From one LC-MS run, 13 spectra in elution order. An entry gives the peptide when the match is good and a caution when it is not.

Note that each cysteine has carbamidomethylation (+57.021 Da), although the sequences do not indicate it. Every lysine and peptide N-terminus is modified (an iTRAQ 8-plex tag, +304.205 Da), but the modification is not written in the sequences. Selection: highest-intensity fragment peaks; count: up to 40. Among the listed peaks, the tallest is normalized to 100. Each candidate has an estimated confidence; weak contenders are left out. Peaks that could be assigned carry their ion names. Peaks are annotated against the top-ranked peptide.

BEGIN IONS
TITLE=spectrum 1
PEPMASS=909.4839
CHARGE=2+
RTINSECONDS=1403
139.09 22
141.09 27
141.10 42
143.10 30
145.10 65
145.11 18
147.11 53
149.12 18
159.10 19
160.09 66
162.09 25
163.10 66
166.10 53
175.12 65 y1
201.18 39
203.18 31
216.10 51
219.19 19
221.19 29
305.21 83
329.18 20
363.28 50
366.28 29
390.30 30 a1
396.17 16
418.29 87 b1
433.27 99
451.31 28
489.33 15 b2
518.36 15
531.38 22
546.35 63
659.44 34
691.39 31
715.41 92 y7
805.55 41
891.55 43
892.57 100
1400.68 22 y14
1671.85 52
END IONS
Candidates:
1. IAENAGQN[Deamidated]GAVIAER (0.55)
2. another sequence or form (0.45)

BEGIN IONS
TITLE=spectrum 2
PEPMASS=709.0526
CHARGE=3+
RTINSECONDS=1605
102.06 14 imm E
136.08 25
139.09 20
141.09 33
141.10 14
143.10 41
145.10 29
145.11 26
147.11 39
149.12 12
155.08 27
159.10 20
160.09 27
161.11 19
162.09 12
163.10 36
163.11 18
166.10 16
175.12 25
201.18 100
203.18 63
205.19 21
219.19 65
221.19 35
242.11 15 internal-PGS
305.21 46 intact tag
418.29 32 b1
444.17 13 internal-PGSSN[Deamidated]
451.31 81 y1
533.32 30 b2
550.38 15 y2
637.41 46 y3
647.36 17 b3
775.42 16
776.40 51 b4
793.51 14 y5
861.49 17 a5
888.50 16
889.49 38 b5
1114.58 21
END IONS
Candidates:
1. LN[Deamidated]NELPGSSN[Deamidated]GVSVK (0.90)
Mods: deamidation on N2 and deamidation on N10
Monoisotopic mass: 2124.1524 Da
Cleavages seen: 9 of 14
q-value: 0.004
Taxon: Microcystis aeruginosa

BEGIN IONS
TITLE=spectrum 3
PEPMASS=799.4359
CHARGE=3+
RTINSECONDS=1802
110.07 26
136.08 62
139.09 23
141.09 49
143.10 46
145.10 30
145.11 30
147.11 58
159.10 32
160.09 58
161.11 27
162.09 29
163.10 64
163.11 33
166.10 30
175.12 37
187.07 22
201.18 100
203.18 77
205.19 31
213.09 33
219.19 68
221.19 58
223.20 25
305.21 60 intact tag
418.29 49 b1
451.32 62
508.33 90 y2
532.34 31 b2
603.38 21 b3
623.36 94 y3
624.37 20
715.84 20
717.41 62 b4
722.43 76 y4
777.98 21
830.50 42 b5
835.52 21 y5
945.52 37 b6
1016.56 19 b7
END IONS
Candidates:
1. LNANIDADDNSLIVN[Deamidated]GK at M+1 (0.90)
Mods: deamidation on N15
Monoisotopic mass: 2394.2852 Da
Cleavages seen: 11 of 16
Taxon: Microcystis aeruginosa

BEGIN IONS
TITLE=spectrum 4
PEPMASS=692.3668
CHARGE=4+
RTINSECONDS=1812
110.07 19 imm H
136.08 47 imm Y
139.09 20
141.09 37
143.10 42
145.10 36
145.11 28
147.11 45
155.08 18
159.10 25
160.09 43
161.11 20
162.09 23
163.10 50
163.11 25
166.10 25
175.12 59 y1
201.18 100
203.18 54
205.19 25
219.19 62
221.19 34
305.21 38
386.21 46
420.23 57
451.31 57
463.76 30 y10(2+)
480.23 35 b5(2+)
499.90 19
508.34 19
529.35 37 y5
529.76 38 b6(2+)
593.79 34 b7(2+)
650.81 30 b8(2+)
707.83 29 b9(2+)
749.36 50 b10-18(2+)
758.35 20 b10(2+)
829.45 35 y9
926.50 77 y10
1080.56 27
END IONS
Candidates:
1. Q[Ammonia-loss]YDHQVQNNTVILPGGADAAVIR (0.20)
2. QYDHQ[Ammonia-loss]VQNNTVILPGGADAAVIR (0.20)
3. another sequence or form (0.60)
Positional isomers that this scan does not fully resolve.

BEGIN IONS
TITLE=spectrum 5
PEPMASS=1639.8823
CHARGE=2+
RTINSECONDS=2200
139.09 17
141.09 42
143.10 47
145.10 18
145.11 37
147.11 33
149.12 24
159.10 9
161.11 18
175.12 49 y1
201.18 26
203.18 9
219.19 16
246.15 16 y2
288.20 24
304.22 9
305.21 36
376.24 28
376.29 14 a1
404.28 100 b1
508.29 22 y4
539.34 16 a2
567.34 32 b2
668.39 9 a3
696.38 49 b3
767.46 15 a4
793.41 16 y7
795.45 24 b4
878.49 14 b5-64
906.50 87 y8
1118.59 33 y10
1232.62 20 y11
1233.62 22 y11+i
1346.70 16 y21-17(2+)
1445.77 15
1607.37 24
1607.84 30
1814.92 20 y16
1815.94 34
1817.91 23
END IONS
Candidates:
1. VYEVM[Oxidation]SKPCIVINPDLGVEYVAR at M+3 (0.90)
2. VYEVM[Oxidation]SKPCIVIN[Deamidated]PDLGVEYVAR at M+2 (0.10)
Either deamidation, or the instrument picked a heavier isotope.
Mods: oxidation on M5
Monoisotopic mass: 3274.7555 Da
Cleavages seen: 12 of 22
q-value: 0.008
Taxon: Microcystis aeruginosa

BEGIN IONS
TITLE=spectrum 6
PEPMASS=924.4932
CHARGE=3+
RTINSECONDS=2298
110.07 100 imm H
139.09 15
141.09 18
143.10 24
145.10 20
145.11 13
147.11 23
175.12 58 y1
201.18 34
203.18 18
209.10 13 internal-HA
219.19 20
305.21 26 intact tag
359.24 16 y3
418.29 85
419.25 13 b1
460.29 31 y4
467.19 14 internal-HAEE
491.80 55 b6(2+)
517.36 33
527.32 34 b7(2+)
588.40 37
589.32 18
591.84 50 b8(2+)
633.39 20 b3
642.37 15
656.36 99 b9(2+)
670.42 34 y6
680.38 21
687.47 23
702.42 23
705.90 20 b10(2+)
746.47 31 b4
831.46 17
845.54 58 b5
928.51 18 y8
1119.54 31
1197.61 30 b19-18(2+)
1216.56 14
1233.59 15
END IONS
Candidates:
1. NLTIVHAEEVVAM[Oxidation]DEEPITAIR at M+1 (0.99)
Mods: oxidation on M13
Monoisotopic mass: 2769.4526 Da
Cleavages seen: 14 of 21
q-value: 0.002
Taxon: Microcystis aeruginosa

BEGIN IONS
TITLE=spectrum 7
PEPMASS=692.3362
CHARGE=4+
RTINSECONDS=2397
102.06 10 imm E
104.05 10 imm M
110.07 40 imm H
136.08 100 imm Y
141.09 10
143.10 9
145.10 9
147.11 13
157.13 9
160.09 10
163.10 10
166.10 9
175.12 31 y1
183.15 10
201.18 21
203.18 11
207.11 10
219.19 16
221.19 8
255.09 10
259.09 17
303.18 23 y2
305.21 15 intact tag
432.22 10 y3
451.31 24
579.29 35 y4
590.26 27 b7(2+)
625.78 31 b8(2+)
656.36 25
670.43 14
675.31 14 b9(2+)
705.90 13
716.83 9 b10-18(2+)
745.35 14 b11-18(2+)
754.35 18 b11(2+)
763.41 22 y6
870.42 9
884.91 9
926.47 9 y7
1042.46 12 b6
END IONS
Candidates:
1. MCMDSLHAVTGPYAYAIFEQR at M+2 (0.99)
Mods: only the fixed ones
Monoisotopic mass: 2763.3126 Da
Cleavages seen: 11 of 20
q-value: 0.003
Taxon: Microcystis aeruginosa

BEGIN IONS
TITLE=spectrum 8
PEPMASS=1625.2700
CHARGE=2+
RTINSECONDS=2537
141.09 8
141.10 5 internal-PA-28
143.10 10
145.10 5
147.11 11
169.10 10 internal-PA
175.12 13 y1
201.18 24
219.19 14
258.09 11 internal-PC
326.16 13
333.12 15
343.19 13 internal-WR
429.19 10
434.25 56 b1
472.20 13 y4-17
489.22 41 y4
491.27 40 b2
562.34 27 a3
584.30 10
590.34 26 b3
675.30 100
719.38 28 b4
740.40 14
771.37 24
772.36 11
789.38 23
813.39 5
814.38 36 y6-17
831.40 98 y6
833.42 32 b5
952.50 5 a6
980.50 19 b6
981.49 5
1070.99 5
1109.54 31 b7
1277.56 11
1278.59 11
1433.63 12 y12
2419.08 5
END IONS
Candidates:
1. EGVENFEPAYLFDEGSTIDWRPCGR at M+1 (0.90)
Mods: only the fixed ones
Monoisotopic mass: 3247.5187 Da
Cleavages seen: 11 of 24
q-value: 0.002
Taxon: Microcystis aeruginosa

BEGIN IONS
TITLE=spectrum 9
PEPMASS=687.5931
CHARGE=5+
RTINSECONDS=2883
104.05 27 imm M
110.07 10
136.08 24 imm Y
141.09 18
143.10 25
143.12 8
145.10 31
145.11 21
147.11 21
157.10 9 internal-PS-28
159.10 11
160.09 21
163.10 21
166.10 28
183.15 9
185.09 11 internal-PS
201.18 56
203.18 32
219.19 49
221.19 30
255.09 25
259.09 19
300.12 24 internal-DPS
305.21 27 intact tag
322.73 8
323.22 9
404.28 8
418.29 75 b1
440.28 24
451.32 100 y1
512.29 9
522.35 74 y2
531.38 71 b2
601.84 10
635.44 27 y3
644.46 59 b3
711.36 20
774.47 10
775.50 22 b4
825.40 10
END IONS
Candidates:
1. LILMTDTAGILQN[Deamidated]YKDPSTLLAK at M+1 (0.45)
2. LILMTDTAGILQ[Deamidated]N[Deamidated]YKDPSTLLAK (0.25)
3. LILMTDTAGILQ[Deamidated]NYKDPSTLLAK at M+1 (0.10)
4. another sequence or form (0.20)
Either deamidation, or the instrument picked a heavier isotope.
Taxon: Microcystis aeruginosa

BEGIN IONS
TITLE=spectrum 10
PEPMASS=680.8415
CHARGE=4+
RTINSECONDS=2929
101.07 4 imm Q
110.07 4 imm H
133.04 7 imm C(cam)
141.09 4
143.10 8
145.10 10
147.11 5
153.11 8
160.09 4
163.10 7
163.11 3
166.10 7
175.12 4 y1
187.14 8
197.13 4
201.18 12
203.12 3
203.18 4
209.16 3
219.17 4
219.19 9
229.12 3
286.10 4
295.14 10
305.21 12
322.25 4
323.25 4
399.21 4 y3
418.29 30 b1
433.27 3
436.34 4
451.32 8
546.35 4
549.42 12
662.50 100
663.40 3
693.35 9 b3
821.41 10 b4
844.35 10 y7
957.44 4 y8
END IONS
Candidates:
1. ICDQISDTILDALLSQDDHSR at M+1 (0.90)
Mods: only the fixed ones
Monoisotopic mass: 2718.3437 Da
Cleavages seen: 7 of 20
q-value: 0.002
Taxon: Microcystis aeruginosa

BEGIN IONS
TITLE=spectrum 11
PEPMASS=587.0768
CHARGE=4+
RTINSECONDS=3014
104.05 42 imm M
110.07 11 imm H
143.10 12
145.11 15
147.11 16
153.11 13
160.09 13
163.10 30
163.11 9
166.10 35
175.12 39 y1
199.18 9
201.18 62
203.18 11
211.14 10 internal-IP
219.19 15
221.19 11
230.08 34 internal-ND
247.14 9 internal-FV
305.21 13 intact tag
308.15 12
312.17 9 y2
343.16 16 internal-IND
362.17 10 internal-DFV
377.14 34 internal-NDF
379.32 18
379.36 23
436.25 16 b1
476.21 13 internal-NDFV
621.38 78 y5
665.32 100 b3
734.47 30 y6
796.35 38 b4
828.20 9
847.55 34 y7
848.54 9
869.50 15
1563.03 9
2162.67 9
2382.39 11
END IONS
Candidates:
1. MNDMLINDFVIIPLVHR at M+1 (0.95)
Mods: only the fixed ones
Monoisotopic mass: 2343.2750 Da
Cleavages seen: 8 of 16
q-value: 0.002
Taxon: Microcystis aeruginosa

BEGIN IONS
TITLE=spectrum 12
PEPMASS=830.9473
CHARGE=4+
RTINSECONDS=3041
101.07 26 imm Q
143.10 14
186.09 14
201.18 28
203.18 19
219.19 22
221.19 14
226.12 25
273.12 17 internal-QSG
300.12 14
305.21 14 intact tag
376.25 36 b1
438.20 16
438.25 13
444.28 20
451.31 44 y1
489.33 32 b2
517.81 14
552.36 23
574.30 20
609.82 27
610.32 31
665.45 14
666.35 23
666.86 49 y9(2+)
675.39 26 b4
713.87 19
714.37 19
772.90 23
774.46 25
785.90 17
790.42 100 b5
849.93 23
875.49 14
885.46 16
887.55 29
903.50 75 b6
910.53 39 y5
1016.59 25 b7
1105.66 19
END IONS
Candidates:
1. AIADDLIQSGQ[Deamidated]VLAVMGHGIDPFSQK at M+1 (0.45)
2. AIADDLIQ[Deamidated]SGQVLAVMGHGIDPFSQK at M+1 (0.40)
3. another sequence or form (0.15)
Taxon: Microcystis aeruginosa

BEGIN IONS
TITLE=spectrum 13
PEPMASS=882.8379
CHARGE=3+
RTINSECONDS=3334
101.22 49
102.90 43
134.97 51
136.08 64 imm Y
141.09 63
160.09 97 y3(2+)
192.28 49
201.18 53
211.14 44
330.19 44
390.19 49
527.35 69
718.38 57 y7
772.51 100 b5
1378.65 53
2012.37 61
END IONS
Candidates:
1. VALLAPLAAQVLADNYGQITGSR at M+1 (0.40)
2. another sequence or form (0.60)

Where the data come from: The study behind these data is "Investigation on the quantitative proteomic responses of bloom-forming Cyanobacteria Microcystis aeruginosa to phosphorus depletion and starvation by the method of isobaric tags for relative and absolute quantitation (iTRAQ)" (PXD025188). Sample from Microcystis aeruginosa. The study asks how phosphorus limitation changes the proteome of the bloom-forming cyanobacterium Microcystis aeruginosa FACHB-905 and its microcystin production. Cultures were grown for 7 days at 5.4, 0.054 or 0 mg/L phosphorus, and biological replicates were combined in one 8-plex iTRAQ experiment. The runs are the 15 SCX fractions of that single labelled mixture. The peptides come from proteins digested with trypsin. Spectra were acquired by HCD fragmentation; the instrument was Q Exactive HF.